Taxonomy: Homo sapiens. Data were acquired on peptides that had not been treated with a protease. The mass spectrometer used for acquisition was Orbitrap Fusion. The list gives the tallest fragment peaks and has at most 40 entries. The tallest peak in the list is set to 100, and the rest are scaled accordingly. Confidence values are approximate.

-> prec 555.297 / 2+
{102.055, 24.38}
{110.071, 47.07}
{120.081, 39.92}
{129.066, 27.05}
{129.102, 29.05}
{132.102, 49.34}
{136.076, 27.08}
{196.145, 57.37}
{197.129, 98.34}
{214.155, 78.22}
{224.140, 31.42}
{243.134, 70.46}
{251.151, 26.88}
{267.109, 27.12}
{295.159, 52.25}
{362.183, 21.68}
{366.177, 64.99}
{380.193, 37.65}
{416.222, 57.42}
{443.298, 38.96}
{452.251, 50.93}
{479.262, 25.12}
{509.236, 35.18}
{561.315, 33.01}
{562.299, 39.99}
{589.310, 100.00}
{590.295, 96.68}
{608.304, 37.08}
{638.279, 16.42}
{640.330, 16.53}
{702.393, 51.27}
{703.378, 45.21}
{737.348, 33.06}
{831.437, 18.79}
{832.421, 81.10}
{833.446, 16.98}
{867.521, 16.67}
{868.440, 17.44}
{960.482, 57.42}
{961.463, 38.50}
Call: QIVEHLEEL
Certainty: highly likely
Explained intensity: 71%
Backbone bonds with an ion: 3 of 8
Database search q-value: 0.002
Neutral mass: 1108.579 Da
Residues whose order the peaks leave open: Q1-I2, V3-E4, H5-E8
Assigned peaks: Imm-E (102.055); Imm-H (110.071); y1 (132.102); a2 (214.155); b2-H2O (224.140); y2-H2O (243.134); int(HL) (251.151); int(EH) (267.109); b5-H2O(2+) (295.159); int(EHL-H2O) (362.183); int(VEH) (366.177); int(EHL) (380.193); b7-H2O(2+) (416.222); b4-H2O (452.251); int(IVEH) (479.262); int(EHLE) (509.236); b5-H2O (589.310); b5-NH3 (590.295); y5 (640.330); b6-H2O (702.393); b6-NH3 (703.378); b7-H2O (831.437); b7-NH3 (832.421); y7 (868.440); b8-H2O (960.482); b8-NH3 (961.463)